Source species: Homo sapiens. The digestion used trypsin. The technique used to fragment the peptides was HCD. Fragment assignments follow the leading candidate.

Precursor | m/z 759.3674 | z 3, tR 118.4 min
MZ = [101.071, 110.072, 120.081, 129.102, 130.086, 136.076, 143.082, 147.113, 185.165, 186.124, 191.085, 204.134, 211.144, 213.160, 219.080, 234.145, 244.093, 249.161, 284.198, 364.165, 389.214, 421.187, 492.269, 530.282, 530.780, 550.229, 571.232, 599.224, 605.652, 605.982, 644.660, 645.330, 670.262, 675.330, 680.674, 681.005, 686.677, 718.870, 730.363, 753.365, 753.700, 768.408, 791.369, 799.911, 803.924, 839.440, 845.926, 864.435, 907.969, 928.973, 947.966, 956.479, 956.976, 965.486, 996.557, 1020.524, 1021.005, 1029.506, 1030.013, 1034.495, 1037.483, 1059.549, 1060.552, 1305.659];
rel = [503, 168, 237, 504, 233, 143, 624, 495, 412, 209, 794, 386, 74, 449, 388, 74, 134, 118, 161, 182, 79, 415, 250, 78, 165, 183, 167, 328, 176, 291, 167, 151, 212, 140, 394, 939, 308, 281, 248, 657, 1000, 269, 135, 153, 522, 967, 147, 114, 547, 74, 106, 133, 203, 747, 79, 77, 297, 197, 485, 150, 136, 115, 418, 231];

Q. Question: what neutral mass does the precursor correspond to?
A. 2275.080 Da, obtained as 3 × (m/z − 1.00728).

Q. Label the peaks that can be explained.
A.
147.113,y1
204.134,y2
364.165,y3
421.187,y4
550.229,y5
791.369,y7
1034.495,y10
645.330,y12(2+)
718.870,y13(2+)
768.408,y14(2+)
803.924,y15(2+)
839.440,y16(2+)
907.969,y17(2+)
965.486,y18(2+)
1029.506,y19(2+)
686.677,y19(3+)
730.363,y20(3+)
219.080,b2
599.224,b5
670.262,b6
799.911,b15(2+)
956.976,b18(2+)
129.102,y1-H2O
130.086,y1-NH3
186.124,y2-H2O
956.479,y18-H2O(2+)
1021.005,y19-NH3(2+)
947.966,b18-H2O(2+)
191.085,a2
571.232,a5
753.365,parent-H2O(3+)
753.700,parent-NH3(3+)
143.082,AA internal
185.165,VL-CO internal
213.160,VL internal
244.093,QN(+0.98) internal
101.071,immonium Q
110.072,immonium H
120.081,immonium F

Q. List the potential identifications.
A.
* SMQN(+0.98)HAAVFRVGSVLQEGC(+57.02)GK	0.95